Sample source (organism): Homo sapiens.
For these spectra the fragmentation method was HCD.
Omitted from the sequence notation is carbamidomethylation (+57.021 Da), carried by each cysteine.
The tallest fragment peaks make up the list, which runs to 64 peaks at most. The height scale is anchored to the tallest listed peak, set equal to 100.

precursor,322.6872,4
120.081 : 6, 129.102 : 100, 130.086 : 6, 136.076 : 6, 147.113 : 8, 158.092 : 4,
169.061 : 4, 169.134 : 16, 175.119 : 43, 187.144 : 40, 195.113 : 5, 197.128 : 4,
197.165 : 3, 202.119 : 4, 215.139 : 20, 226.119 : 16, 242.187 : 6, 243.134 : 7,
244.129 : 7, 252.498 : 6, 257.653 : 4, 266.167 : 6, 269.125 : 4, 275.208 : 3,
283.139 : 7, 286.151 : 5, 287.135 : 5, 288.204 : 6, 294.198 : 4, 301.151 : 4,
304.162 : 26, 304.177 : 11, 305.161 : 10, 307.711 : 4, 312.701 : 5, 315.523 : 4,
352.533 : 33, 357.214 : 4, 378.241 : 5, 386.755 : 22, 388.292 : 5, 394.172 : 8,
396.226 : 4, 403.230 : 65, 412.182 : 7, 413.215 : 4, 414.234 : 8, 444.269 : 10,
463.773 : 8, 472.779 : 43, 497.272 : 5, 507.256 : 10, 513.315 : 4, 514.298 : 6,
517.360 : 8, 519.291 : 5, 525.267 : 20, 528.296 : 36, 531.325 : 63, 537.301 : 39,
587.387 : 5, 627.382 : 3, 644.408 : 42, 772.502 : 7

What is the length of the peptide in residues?
It has 11 residues.

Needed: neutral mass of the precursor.
Neutral mass = 4 × (m/z − 1.00728) = 1286.720 Da.

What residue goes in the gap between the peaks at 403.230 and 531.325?
The observed gap, 128.095, agrees with the residue mass of lysine (K), 128.095.

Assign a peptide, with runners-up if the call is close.
TLEGDKLKVER [confident, 99%]

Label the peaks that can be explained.
158.092 is y1-NH3, 175.119 is y1, 187.144 is a2, 197.128 is b2-H2O, 202.119 is y3++, 215.139 is b2, 242.187 is KL internal, 243.134 is LE internal, 244.129 is DK internal, 257.653 is y4-NH3++, 266.167 is y4++, 286.151 is y2-H2O, 287.135 is y2-NH3, 301.151 is GDK internal, 304.162 is y2, 315.523 is y8+++, 357.214 is DKL internal, 378.241 is y6-NH3++, 386.755 is y6++, 403.230 is y3, 414.234 is GDKL internal, 444.269 is y7++, 463.773 is y8-H2O++, 472.779 is y8++, 513.315 is y4-H2O, 514.298 is y4-NH3, 528.296 is y9-H2O++, 531.325 is y4, 537.301 is y9++, 627.382 is y5-NH3, 644.408 is y5, 772.502 is y6

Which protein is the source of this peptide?
Electron transfer flavoprotein subunit beta (ETFB, P38117), residues 154 to 164.

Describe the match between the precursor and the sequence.
Referenced to the computed m/z of 322.6871, the error is +0.2 ppm.